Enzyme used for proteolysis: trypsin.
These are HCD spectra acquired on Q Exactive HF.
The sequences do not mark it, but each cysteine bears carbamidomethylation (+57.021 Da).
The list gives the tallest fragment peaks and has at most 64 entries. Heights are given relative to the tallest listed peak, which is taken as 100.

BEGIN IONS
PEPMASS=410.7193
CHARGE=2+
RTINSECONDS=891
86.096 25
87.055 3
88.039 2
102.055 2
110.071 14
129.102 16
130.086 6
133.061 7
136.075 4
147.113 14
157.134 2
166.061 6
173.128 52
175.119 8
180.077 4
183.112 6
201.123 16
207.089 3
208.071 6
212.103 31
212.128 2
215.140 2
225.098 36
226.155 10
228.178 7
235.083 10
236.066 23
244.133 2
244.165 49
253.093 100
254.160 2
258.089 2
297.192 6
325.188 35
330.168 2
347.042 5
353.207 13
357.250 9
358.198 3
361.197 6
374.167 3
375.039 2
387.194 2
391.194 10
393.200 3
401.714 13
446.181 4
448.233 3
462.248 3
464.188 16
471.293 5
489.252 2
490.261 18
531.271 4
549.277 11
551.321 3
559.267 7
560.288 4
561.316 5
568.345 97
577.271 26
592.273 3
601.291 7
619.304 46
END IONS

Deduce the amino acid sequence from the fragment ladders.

The precursor, m/z 410.7193 with charge state 2+, has neutral mass 819.424 Da.

We read the y series from the C-terminus, starting from water plus a proton (19.018):
y1 147.113: +128.095 = K
y2 244.165: +97.052 = P
y3 357.250: +113.085 = L/I
y4 471.293: +114.043 = N
y5 568.345: +97.052 = P
Delta mass, final y ion to intact peptide (MH+): 252.09 = tentatively D + H, order unknown

Reading from the N-terminal end, the b series starts at a proton (1.007):
b2 253.093: +252.086 = tentatively D + H, order unknown
b4 464.188: +211.095 = tentatively N + P, order unknown
b5 577.271: +113.083 = L/I
Remainder from the last b ion to MH+ minus water: 225.15 = tentatively K + P, order unknown

Putting the steps together: <gap 252.086>PNLPK. This is not a full sequence. L stands for leucine or isoleucine, which have the same mass.

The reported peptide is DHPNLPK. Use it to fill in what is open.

252.086: DH, 252.086 by calculation
Whole peptide: calculated 819.424 Da, measured 819.424.

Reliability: 0.99
Fragment annotation:
- 147.113: y1
- 244.165: y2
- 357.250: y3
- 471.293: y4
- 568.345: y5
- 353.207: y6^2+
- 253.093: b2
- 464.188: b4
- 577.271: b5
- 129.102: y1-H2O
- 130.086: y1-NH3
- 226.155: y2-H2O
- 551.321: y5-NH3
- 235.083: b2-H2O
- 446.181: b4-H2O
- 559.267: b5-H2O
- 88.039: a1
- 225.098: a2
- 549.277: a5
- 401.714: precursor-H2O^2+
- 212.103: int(PN)
- 325.188: int(PNL)
- 462.248: int(HPNL)
- 86.096: immonium L/I
- 87.055: immonium N
- 110.071: immonium H